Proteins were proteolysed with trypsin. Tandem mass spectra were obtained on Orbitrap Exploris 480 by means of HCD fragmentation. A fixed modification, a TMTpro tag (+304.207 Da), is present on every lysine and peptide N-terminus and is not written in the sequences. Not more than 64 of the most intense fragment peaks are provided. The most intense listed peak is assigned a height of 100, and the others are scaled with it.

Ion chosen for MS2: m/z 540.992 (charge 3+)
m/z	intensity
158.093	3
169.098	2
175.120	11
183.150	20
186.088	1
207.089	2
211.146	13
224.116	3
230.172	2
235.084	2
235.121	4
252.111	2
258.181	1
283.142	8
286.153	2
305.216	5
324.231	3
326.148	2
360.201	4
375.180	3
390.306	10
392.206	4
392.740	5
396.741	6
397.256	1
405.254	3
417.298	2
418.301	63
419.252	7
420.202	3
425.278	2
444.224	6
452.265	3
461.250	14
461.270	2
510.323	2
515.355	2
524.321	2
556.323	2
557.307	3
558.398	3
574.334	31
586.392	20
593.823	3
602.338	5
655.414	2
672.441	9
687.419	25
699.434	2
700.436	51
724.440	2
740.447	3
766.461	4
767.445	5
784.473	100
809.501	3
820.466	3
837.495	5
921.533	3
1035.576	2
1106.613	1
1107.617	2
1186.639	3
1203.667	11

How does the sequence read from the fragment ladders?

A precursor at m/z 540.992 with charge 3+ means a neutral mass of 1619.954 Da.

We read the y series from the C-terminus, starting from water plus a proton (19.018):
y1 175.120: +156.102 = R
y3 360.201: +185.081 = maybe A + N, or G + Q; order not shown
y4 461.250: +101.049 = T
y5 574.334: +113.084 = L/I
y6 687.419: +113.085 = L/I
y7 784.473: +97.054 = P
y8 921.533: +137.060 = H
y9 1035.576: +114.043 = N
y10 1106.613: +71.037 = A
y11 1203.667: +97.054 = P
Going from the last y ion to the whole peptide (MH+): 417.29 = L/I with the terminal +304.21

Reading from the N-terminal end, the b series starts at a proton (1.007):
b1 418.301: +417.294 = L/I with the terminal +304.21
b2 515.355: +97.054 = P
b3 586.392: +71.037 = A
b4 700.436: +114.044 = N
b5 837.495: +137.059 = H

These steps get as far as LPANHPLLT[gap 185.081]R, leaving the gaps open. L = Leu or Ile.

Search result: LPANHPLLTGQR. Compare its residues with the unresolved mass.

GQ weighs 185.080, for the gap of 185.081.
Calculated mass 1619.943 Da; observed 1619.954 Da.

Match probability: 0.99
Annotated peaks: y1-NH3+ 158.093 | PA internal 169.098 | y1+ 175.120 | PL-CO internal 183.150 | AN internal 186.088 | PL internal 211.146 | NH-CO internal 224.116 | HP internal 235.121 | NH internal 252.111 | PAN internal 283.142 | y2-NH3+ 286.153 | intact tag 305.216 | PLL internal 324.231 | y3+ 360.201 | a1+ 390.306 | y7++ 392.740 | b1+ 418.301 | b5++ 419.252 | PANH internal 420.202 | PLLT internal 425.278 | y4-NH3+ 444.224 | y8-H2O++ 452.265 | y4+ 461.250 | y8++ 461.270 | b2+ 515.355 | b7++ 524.321 | y5-H2O+ 556.323 | y5-NH3+ 557.307 | a3+ 558.398 | y5+ 574.334 | b3+ 586.392 | y11-NH3++ 593.823 | y11++ 602.338 | a4+ 672.441 | y6+ 687.419 | b4+ 700.436 | y7-H2O+ 766.461 | y7-NH3+ 767.445 | y7+ 784.473 | a5+ 809.501 | b5-NH3+ 820.466 | b5+ 837.495 | y8+ 921.533 | y9+ 1035.576 | y10+ 1106.613 | y10+ isotope 1107.617 | y11-NH3+ 1186.639 | y11+ 1203.667